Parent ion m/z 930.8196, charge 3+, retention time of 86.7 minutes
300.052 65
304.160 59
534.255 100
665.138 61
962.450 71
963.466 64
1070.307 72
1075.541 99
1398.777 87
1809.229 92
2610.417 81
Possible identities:
#1 LGAYEIGFTPTQNPIIINEC[+57.0215]IELGK (0.60)
Precursor neutral mass: 2789.437 Da
Matched peaks: b(5) (534.255), y(8) (962.450), y(9) (1075.541), y(12) (1398.777)

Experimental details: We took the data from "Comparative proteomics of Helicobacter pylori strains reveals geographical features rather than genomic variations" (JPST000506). The sample: organism: Helicobacter pylori. The peptides result from digestion with trypsin.